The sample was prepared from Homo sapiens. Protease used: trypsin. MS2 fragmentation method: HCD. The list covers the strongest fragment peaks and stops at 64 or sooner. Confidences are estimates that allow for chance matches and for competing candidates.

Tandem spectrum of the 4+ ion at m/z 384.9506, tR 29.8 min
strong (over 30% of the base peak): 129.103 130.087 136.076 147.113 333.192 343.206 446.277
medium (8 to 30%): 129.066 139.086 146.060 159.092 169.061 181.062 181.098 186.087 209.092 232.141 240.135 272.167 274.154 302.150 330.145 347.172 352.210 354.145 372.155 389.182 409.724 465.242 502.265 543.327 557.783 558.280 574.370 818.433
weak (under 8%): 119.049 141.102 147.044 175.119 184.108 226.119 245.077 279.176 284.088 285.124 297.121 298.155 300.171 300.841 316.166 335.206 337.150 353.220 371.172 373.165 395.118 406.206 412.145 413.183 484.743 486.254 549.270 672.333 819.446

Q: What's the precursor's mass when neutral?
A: Subtract 1.00728 from the m/z and multiply the result by 4: 1535.773 Da.

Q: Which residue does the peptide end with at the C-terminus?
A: Lysine, written K.

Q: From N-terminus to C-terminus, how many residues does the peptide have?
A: Residues: 12.

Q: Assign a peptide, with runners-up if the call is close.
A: NKYQGQDEKLWK
Estimated confidence: near certain, 99%

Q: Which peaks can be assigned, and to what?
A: 129.103 y1-H2O | 130.087 y1-NH3 | 136.076 immonium Y | 147.113 y1 | 159.092 immonium W | 186.087 internal-QG | 226.119 b2-NH3 | 245.077 internal-DE | 279.176 y4-NH3++ | 300.171 internal-LW | 333.192 y2 | 343.206 y5-H2O++ | 352.210 y5++ | 389.182 b3-NH3 | 406.206 b3 | 409.724 y6++ | 446.277 y3 | 465.242 y7-NH3++ | 486.254 internal-DEKL | 502.265 y8++ | 557.783 y9-NH3++ | 558.280 y9-NH3++ isotope | 574.370 y4 | 818.433 y6

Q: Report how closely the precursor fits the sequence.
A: The expected m/z is 384.9506, making the error 0.0 ppm.

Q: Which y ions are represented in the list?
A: y1, y2, y3, y4, y5, y6 and y8.